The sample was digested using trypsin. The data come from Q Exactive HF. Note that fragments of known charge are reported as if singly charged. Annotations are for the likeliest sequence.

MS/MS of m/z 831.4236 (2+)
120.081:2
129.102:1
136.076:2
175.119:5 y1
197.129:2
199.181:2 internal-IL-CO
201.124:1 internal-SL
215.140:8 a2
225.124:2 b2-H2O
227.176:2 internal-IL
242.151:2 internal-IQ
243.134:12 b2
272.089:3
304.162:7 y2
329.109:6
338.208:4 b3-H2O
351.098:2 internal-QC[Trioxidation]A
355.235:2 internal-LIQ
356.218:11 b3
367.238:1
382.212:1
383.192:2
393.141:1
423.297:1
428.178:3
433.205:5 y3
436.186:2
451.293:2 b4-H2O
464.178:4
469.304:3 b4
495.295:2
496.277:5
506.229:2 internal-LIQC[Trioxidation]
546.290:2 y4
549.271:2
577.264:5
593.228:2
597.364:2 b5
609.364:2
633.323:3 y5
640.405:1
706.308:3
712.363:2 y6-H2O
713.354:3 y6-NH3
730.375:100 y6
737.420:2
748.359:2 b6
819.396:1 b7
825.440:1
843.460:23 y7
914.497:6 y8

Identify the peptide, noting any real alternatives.
#1 EILIQC[Trioxidation]ALPSLEER: 0.90

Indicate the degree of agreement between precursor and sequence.
The computed m/z is 831.4244; the error is therefore -0.9 ppm.

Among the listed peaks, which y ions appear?
y1, y2, y3, y4, y5, y6, y7 and y8.